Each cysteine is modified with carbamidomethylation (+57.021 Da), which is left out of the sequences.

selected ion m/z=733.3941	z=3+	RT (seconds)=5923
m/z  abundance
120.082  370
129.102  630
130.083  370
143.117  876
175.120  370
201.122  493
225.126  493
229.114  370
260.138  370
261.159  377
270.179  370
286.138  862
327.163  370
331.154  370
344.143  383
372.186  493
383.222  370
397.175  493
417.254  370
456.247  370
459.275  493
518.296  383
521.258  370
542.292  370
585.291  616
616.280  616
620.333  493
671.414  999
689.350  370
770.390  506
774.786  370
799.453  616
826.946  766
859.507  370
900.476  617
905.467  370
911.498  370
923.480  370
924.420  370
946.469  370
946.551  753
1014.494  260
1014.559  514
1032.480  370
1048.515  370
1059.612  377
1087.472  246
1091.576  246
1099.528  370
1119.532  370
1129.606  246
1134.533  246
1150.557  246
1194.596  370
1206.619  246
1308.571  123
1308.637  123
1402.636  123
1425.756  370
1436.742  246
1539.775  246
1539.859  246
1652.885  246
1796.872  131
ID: AVDLFLNNDHLFQVLGNLR (99%)
Mods: none; Elemental formula: C100H156N28O28; Calculated monoisotopic mass: 2197.1644 Da; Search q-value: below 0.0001
Assigned peaks:
120.082 immonium F
143.117 a2+
175.120 y1+
270.179 int VLG
286.138 b3+
459.275 y4+
671.414 y6+
826.946 y14++
900.476 y15++
946.551 y8+
1059.612 y9+
1425.756 y12+
1539.775 y13+
1652.885 y14+

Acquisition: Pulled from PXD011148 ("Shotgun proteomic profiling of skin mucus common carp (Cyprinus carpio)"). This sample is of Cyprinus carpio origin. The sample: material: skin mucus; treatment: Ichthyophthirius multifiliis exposure by cohabitation; time: 1 day post-exposure; group: exposed 1 day. The proteins underwent trypsin digestion. Instrument for these spectra: TripleTOF 5600.